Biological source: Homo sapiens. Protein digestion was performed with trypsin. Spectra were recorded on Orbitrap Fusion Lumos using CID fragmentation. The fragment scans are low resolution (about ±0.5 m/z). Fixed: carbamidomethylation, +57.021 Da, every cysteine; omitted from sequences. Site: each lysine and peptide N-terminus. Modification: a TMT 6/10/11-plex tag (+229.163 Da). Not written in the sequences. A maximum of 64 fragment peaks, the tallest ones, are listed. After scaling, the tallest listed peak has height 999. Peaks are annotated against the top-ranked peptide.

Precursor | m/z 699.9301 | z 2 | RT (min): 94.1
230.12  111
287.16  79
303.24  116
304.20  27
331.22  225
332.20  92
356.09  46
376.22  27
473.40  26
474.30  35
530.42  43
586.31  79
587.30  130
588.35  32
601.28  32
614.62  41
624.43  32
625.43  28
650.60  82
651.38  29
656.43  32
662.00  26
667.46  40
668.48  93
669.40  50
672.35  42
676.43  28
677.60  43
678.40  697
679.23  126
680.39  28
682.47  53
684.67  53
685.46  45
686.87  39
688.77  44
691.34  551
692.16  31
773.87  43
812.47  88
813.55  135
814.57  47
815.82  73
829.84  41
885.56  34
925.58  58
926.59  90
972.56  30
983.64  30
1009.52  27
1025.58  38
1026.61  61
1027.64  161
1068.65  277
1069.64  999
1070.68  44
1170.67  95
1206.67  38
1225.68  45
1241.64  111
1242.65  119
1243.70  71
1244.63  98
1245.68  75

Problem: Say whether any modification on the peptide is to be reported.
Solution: The answer is no.

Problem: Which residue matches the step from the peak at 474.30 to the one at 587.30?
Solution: The spacing of 113.00 matches leucine or isoleucine (L/I), whose residue mass is 113.08.

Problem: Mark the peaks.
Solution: 474.30 -> y4, 587.30 -> y5 +L, 813.55 -> y7 +LI, 1068.65 -> y10 +PSA, 331.22 -> b1 +T, 586.31 -> b4 +PSA, 812.47 -> b6 +LI, 925.58 -> b7 +L, 1026.61 -> b8 +T, 356.09 -> y3-NH3, 1206.67 -> b10-H2O, 303.24 -> a1, 691.34 -> p-H2O^2, 588.35 -> y5 iso1, 814.57 -> y7 iso1

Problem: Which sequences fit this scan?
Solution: TPSALILTPTR (secure, 99%)

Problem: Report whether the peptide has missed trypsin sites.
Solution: Zero.

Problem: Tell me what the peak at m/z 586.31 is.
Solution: Assignment for m/z 586.31: b4, i.e. the first 4 residues (TPSA), charge 1+.